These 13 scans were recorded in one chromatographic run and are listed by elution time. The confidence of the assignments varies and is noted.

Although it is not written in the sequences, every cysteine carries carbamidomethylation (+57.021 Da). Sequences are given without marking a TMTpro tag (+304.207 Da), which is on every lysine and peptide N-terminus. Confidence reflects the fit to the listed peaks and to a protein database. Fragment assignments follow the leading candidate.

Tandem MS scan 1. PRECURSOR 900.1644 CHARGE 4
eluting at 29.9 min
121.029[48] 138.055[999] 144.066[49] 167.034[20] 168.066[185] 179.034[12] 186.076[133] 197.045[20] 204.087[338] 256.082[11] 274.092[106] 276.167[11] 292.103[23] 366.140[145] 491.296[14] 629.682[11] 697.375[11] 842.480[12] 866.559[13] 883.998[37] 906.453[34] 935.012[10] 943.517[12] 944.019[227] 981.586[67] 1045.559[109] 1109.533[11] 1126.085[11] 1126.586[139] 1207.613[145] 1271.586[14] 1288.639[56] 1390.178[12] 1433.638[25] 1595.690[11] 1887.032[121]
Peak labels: y2 at 276.167; b2 at 866.559; b3 at 981.586; b3++ at 491.296; HexNAc fragment oxonium at 138.055; HexNAc fragment oxonium at 144.066; HexNAc-2H2O oxonium at 168.066; HexNAc-H2O oxonium at 186.076; HexNAc oxonium at 204.087; NeuAc-H2O oxonium at 274.092; NeuAc oxonium at 292.103; HexHexNAc oxonium at 366.140; Y1+++ at 629.682; Y2+++ at 697.375; Y0++ at 842.480; Y1++ at 944.019; Y2++ at 1045.559; Y3++ at 1126.586; Y4++ at 1207.613; Y5++ at 1288.639; Y1 at 1887.032
Candidate peptides:
* KEDALN[Glycan:HexNAc4Hex5NeuAc1]ETR (prob. 0.90)
Mass error: +1.8 ppm

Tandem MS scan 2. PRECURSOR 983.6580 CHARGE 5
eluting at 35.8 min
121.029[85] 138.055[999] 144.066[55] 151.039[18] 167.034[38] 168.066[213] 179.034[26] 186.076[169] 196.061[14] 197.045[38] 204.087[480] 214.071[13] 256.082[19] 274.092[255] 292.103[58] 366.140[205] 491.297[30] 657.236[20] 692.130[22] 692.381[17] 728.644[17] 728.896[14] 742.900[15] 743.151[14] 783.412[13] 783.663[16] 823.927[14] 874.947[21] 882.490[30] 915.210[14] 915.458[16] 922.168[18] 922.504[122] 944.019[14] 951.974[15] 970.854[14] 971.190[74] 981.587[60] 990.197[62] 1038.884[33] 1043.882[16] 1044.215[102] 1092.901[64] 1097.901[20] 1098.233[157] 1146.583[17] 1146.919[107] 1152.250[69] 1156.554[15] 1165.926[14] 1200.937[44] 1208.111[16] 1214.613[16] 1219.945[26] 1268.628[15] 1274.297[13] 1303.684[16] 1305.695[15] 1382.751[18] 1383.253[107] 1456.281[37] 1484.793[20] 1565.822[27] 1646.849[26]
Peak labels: no ion series assigned
Candidate peptides: unassigned

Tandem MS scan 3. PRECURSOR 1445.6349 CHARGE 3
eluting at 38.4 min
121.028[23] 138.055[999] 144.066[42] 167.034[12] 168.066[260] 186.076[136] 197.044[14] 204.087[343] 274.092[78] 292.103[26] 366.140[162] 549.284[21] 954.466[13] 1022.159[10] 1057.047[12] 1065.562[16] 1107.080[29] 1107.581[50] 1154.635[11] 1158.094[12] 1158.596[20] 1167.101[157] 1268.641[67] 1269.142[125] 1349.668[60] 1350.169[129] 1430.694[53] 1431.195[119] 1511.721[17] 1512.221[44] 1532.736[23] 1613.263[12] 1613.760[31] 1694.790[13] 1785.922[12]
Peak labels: no ion series assigned
Candidate peptides: no peptide assigned

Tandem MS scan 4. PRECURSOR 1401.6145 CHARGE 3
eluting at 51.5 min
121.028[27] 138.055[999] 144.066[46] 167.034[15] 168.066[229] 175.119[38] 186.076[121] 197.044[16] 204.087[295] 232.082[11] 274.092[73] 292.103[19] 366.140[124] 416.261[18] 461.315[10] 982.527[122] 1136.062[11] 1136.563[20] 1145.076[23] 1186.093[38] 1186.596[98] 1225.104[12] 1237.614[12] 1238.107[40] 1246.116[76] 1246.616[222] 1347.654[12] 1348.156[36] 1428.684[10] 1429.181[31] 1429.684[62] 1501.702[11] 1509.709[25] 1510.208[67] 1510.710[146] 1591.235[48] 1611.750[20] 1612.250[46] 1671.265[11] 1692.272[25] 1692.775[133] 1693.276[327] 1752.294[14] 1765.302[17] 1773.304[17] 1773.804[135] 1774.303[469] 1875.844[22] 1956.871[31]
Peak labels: y1 at 175.119; y3 at 416.261; b1 at 461.315; b6 at 982.527; HexNAc fragment oxonium at 138.055; HexNAc fragment oxonium at 144.066; HexNAc-2H2O oxonium at 168.066; HexNAc-H2O oxonium at 186.076; HexNAc oxonium at 204.087; NeuAc-H2O oxonium at 274.092; NeuAc oxonium at 292.103; HexHexNAc oxonium at 366.140; Y1++ at 1246.116; Y2++ at 1347.654; Y3++ at 1428.684; Y4++ at 1509.709; Y1++ 13C at 1246.616; Y2++ 13C at 1348.156; Y3++ 13C at 1429.181; Y3++ 13C2 at 1429.684; Y4++ 13C at 1510.208; Y4++ 13C2 at 1510.710
Candidate peptides:
* RGTFTDCALAN[Glycan:HexNAc4Hex5NeuAc1]MTEQIR at M+1 (prob. 0.90)

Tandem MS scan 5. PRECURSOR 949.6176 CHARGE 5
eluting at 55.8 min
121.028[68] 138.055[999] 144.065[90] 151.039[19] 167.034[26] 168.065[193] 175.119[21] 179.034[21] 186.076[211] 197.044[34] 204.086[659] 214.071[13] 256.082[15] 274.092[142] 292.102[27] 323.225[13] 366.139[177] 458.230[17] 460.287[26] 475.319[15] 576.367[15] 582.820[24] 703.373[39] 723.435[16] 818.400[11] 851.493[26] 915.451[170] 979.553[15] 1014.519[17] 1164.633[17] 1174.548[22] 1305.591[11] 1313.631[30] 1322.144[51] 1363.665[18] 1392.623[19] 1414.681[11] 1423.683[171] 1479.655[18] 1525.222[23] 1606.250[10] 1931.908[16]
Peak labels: y1 at 175.119; y4 at 460.287; y6 at 703.373; y7 at 818.400; y8 at 915.451; y8++ at 458.230; y9 at 1014.519; y10 at 1174.548; y11 at 1305.591; y12 at 1392.623; y13 at 1479.655; b2 at 475.319; b3 at 576.367; b4 at 723.435; b5 at 851.493; b6 at 979.553; b8 at 1164.633; HexNAc fragment oxonium at 138.055; HexNAc fragment oxonium at 144.065; HexNAc-2H2O oxonium at 168.065; HexNAc-H2O oxonium at 186.076; HexNAc oxonium at 204.086; NeuAc-H2O oxonium at 274.092; NeuAc oxonium at 292.102; HexHexNAc oxonium at 366.139; Y0++ at 1322.144; Y1++ at 1423.683; Y2++ at 1525.222; Y3++ at 1606.250
Candidate peptides:
* GLTFQQNASSMCVPDQDTAIR carrying about 2101 Da of N-glycan of unsettled composition (prob. 0.90)

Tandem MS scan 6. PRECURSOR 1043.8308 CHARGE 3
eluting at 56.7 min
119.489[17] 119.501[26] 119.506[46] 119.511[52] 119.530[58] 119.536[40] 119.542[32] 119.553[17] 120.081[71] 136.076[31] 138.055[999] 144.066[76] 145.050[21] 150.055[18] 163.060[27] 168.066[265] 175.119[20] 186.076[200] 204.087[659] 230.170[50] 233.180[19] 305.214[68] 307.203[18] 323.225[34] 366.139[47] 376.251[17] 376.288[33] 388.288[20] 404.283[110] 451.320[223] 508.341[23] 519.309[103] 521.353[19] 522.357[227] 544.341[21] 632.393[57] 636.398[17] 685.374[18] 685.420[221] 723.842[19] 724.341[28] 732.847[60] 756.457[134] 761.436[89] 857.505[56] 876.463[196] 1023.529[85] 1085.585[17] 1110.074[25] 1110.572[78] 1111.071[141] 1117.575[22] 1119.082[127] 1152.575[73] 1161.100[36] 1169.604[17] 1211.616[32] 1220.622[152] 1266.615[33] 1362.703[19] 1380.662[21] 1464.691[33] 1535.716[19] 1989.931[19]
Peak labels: y1 at 451.320; y2 at 522.357; y3 at 685.420; y4 at 756.457; y5 at 857.505; y7 at 1085.585; b1 at 404.283; b2 at 519.309; b3 at 632.393; b4 at 761.436; b5 at 876.463; b6 at 1023.529; b7 at 1152.575; b8 at 1266.615; b9 at 1380.662; b10-NH3 at 1464.691; b11-NH3 at 1535.716; a1 at 376.288; HexNAc fragment oxonium at 138.055; HexNAc fragment oxonium at 144.066; HexNAc-2H2O oxonium at 168.066; HexNAc-H2O oxonium at 186.076; HexNAc oxonium at 204.087; HexHexNAc oxonium at 366.139; Y0++ at 1119.082; Y1++ at 1220.622; immonium F at 120.081; immonium Y at 136.076; whole tag at 305.214
Candidate peptides:
* VDLEDFEN[Glycan:HexNAc2Hex3]NTAYAK (prob. 0.90)
Mass error: +0.8 ppm

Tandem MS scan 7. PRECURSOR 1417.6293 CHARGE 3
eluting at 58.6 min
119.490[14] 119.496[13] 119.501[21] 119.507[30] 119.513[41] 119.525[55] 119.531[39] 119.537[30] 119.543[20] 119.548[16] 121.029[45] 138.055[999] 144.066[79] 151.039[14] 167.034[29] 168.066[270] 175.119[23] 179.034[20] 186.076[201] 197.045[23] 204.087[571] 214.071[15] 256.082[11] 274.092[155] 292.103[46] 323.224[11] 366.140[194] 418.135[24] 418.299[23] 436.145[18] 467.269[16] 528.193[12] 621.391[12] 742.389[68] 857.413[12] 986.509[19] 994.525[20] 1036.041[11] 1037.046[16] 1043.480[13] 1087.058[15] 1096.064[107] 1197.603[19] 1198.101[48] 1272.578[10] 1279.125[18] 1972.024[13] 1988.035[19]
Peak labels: y1 at 175.119; y5 at 742.389; y6 at 857.413; y8 at 1043.480; y10 at 1272.578; b1 at 418.299; HexNAc fragment oxonium at 138.055; HexNAc fragment oxonium at 144.066; HexNAc-2H2O oxonium at 168.066; HexNAc-H2O oxonium at 186.076; HexNAc oxonium at 204.087; NeuAc-H2O oxonium at 274.092; NeuAc oxonium at 292.103; HexHexNAc oxonium at 366.140; Hex2HexNAc oxonium at 528.193; Y0++ at 994.525; Y1++ at 1096.064; Y2++ at 1197.603; Y0 at 1988.035; Y2++ 13C at 1198.101
Candidate peptides:
* LANLTQGEDQYYLR plus an N-glycan near 2263 Da; its composition is open (prob. 0.90)

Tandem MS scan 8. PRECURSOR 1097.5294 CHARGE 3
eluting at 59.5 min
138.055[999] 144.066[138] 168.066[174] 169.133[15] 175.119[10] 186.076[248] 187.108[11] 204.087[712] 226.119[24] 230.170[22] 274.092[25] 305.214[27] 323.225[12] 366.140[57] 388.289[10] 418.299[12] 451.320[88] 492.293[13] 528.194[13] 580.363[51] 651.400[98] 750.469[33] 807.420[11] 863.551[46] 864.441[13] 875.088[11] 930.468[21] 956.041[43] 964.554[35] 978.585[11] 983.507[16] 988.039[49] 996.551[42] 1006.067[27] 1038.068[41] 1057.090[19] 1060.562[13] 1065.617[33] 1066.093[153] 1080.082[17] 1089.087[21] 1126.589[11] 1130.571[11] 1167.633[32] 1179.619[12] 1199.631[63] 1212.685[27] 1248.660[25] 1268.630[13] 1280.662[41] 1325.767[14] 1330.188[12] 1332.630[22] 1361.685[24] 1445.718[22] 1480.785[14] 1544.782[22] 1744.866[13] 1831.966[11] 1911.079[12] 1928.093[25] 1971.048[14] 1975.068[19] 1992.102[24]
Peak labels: y1 at 451.320; y2 at 580.363; y3 at 651.400; y4 at 750.469; y5 at 863.551; y6 at 978.585; y7 at 1065.617; y8 at 1212.685; y9 at 1325.767; HexNAc fragment oxonium at 138.055; HexNAc fragment oxonium at 144.066; HexNAc-2H2O oxonium at 168.066; HexNAc-H2O oxonium at 186.076; HexNAc oxonium at 204.087; HexHexNAc oxonium at 366.140; Hex2HexNAc oxonium at 528.194; Y0++ at 996.551; Y2++ at 1199.631; Y3++ at 1280.662; Y4++ at 1361.685; Y0 at 1992.102; whole tag at 305.214
Candidate peptides:
* N[Glycan:HexNAc4Hex3]M[Oxidation]TLFSDLVAEK (prob. 0.90)
Mass error: +0.3 ppm

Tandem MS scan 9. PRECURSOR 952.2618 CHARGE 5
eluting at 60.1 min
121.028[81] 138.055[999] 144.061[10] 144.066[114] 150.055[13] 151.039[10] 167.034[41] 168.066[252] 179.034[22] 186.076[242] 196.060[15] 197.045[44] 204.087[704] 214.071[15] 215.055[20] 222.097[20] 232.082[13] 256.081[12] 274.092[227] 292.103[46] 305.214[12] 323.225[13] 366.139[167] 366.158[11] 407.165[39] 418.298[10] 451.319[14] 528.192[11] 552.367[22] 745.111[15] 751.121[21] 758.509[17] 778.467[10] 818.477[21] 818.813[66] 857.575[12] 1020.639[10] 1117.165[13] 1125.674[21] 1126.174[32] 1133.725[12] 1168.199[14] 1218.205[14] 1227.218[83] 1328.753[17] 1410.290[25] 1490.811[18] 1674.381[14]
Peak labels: y1 at 451.319; y2 at 552.367; b1 at 418.298; b4 at 758.509; b5 at 857.575; b6 at 1020.639; b7 at 1133.725; HexNAc fragment oxonium at 138.055; HexNAc fragment oxonium at 144.066; HexNAc-2H2O oxonium at 168.066; HexNAc-H2O oxonium at 186.076; HexNAc oxonium at 204.087; NeuAc-H2O oxonium at 274.092; NeuAc oxonium at 292.103; HexHexNAc oxonium at 366.139; Hex2HexNAc oxonium at 528.192; Y1+++ at 818.477; Y0++ at 1125.674; Y1++ at 1227.218; Y2++ at 1328.753; Y4++ at 1490.811; whole tag at 305.214; Y0++ 13C at 1126.174
Candidate peptides:
* LLQVVYLHSNNITK carrying about 2507 Da of N-glycan of unsettled composition (prob. 0.90)

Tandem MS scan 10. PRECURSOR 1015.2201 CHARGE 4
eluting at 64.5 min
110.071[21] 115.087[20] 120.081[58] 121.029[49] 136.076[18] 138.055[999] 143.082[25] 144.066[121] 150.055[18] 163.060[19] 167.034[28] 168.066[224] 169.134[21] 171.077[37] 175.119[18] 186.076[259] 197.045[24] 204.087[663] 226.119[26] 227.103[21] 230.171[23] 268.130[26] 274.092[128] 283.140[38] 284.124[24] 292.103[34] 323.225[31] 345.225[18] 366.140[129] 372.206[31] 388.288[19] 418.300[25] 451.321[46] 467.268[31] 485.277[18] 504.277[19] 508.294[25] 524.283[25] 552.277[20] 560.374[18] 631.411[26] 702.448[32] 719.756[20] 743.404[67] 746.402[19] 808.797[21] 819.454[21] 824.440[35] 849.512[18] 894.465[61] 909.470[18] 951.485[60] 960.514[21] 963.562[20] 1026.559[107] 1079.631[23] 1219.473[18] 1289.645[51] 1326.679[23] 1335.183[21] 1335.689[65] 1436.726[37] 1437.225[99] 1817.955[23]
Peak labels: y1 at 175.119; y4 at 504.277; y6 at 746.402; b3 at 560.374; b4 at 631.411; b5 at 702.448; b6 at 849.512; b7 at 963.562; HexNAc fragment oxonium at 138.055; HexNAc fragment oxonium at 144.066; HexNAc-2H2O oxonium at 168.066; HexNAc-H2O oxonium at 186.076; HexNAc oxonium at 204.087; NeuAc-H2O oxonium at 274.092; NeuAc oxonium at 292.103; HexHexNAc oxonium at 366.140; Y0++ at 1335.183; Y1++ at 1436.726; int. AA-CO at 115.087; int. AA at 143.082; immonium F at 120.081; Y0++ 13C at 1335.689; Y1++ 13C at 1437.225
Candidate peptides:
* AALAAFNAQNN[Glycan:HexNAc3Hex3NeuAc1]GSNFQLEEISR at M+2 (prob. 0.90)

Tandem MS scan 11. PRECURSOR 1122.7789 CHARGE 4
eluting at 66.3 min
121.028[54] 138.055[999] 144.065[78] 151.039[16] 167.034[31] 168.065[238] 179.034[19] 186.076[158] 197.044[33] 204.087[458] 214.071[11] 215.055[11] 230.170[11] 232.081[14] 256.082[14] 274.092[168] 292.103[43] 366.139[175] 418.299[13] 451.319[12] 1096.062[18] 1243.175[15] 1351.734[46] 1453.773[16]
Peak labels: no ion series assigned
Candidate peptides: not identified

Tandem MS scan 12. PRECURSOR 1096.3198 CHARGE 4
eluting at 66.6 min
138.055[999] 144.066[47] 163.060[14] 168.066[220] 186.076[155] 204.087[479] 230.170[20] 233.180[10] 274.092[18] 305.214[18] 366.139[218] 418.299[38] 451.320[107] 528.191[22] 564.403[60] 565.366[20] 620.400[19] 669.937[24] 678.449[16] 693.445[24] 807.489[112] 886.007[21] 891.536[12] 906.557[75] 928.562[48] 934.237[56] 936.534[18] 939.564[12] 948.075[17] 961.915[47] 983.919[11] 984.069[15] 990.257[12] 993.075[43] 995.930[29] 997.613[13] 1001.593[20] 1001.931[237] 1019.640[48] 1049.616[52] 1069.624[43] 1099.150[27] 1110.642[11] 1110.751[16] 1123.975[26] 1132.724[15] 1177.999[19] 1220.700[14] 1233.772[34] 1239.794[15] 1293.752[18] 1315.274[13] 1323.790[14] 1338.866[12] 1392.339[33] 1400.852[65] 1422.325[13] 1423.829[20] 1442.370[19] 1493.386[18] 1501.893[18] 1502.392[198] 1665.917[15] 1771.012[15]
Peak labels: y1 at 451.320; y2 at 564.403; y3 at 693.445; y4 at 807.489; y5 at 906.557; y6 at 1019.640; y7 at 1132.724; y8 at 1233.772; b1 at 418.299; b2 at 565.366; b3 at 678.449; b4 at 1110.751; b5 at 1239.794; b5++ at 620.400; b6 at 1338.866; b6++ at 669.937; b10++ at 891.536; b11++ at 948.075; b12++ at 997.613; b11-NH3++ at 939.564; b14-NH3++ at 1110.642; HexNAc fragment oxonium at 138.055; HexNAc fragment oxonium at 144.066; HexNAc-2H2O oxonium at 168.066; HexNAc-H2O oxonium at 186.076; HexNAc oxonium at 204.087; HexHexNAc oxonium at 366.139; Hex2HexNAc oxonium at 528.191; Y0+++ at 934.237; Y1+++ at 1001.931; Y2+++ at 1069.624; Y0++ at 1400.852; Y1++ at 1502.392; whole tag at 305.214
Candidate peptides:
* IFLKEVN[Glycan:HexNAc3Hex6]DTLLVNELK (prob. 0.90)
Mass error: +0.4 ppm

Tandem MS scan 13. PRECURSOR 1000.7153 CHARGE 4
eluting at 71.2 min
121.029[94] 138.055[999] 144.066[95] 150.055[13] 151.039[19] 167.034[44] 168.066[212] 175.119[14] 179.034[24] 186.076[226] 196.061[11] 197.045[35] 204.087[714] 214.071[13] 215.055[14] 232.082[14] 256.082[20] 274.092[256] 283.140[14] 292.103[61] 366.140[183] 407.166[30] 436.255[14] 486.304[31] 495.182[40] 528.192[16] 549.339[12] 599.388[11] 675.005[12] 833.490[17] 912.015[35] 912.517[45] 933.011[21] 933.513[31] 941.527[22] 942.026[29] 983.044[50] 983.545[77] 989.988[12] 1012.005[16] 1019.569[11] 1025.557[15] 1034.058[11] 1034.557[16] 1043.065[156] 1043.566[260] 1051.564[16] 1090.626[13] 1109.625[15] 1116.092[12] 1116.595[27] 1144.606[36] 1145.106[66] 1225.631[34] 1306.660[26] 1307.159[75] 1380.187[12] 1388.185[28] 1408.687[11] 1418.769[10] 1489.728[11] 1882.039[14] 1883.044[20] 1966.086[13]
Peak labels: y1 at 175.119; y4 at 486.304; y5 at 599.388; y7 at 833.490; y10 at 1090.626; b1 at 436.255; b2 at 549.339; HexNAc fragment oxonium at 138.055; HexNAc fragment oxonium at 144.066; HexNAc-2H2O oxonium at 168.066; HexNAc-H2O oxonium at 186.076; HexNAc oxonium at 204.087; HexHexNAc oxonium at 366.140; Hex2HexNAc oxonium at 528.192; Y0++ at 941.527; Y1++ at 1043.065; Y1+Fuc++ at 1116.092; Y2++ at 1144.606; Y3++ at 1225.631; Y4++ at 1306.660; Y0 at 1882.039; Y0++ 13C at 942.026; Y1++ 13C at 1043.566; Y1+Fuc++ 13C at 1116.595; Y2++ 13C at 1145.106; Y4++ 13C at 1307.159; Y0 13C at 1883.044
Candidate peptides:
* MIENGSLSFLPTLR plus an N-glycan near 2118 Da; its composition is open (prob. 0.90)

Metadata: The origin of the sample is Homo sapiens. Glycoproteomic profiling of human aortic valve leaflets to study extracellular matrix and proteoglycan (hyalectan) remodeling in calcific aortic valve disease. Control valves from transplant donors were compared with noncalcified and calcified regions of diseased valves, multiplexed by TMTpro labelling with a pooled reference channel. Sample details: material: aortic valve leaflet; extract: guanidine HCl extract, glycopeptide enriched (HILIC-Z); multiplexed groups: control valve, noncalcified and calcified regions of diseased valve, pooled reference. Peptides were generated by digestion with trypsin. The instrument was Orbitrap Ascend, and the fragmentation method was HCD.